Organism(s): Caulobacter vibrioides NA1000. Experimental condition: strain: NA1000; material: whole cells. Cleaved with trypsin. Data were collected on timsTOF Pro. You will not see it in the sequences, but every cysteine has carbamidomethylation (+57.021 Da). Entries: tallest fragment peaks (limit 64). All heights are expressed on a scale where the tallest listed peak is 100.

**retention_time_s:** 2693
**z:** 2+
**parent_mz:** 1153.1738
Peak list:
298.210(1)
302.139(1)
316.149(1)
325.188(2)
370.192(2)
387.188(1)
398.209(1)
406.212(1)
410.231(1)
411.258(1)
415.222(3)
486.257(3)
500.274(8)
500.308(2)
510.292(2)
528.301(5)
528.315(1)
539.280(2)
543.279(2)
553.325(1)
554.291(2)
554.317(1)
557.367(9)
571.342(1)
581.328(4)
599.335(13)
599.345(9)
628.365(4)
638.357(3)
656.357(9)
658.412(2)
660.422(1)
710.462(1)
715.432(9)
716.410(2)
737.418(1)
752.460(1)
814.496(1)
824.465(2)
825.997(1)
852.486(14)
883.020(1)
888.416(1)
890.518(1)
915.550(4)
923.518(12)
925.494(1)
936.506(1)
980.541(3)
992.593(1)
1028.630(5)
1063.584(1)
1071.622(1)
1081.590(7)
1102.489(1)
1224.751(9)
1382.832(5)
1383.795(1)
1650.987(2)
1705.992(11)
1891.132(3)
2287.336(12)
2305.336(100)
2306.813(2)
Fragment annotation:
y5+ 557.367
y6+ +T 658.412
y7+ +G 715.432
y8+ +V 814.496
y9+ +T 915.550
y10+ +I 1028.630
y12+ +PV 1224.751
y14+ +GT 1382.832
y20+ 1891.132
b3+ +VSD 302.139
b4+ +L 415.222
b5+ +L 528.301
b6+ +A 599.335
b7+ +G 656.357
b9+ +PV 852.486
b10+ +A 923.518
b11+ +G 980.541
b12+ +T 1081.590
b5-H2O+ 510.292
b6-H2O+ 581.328
b7-H2O+ 638.357
b12-H2O+ 1063.584
a5+ 500.308
a6+ 571.342
a7+ 628.365
prec+ 2305.336
internal LLA 298.210
internal SDL 316.149
internal AGPV 325.188
internal TPVI 411.258
Proposed sequence: VSDLLAGPVAGTPVITVGTPITVK (99%)
Mods: none | Explained intensity: 74% | Bonds covered: 15 of 23 | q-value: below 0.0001 | Protein: histidine kinase (CCNA_03003, A0A0H3CB64)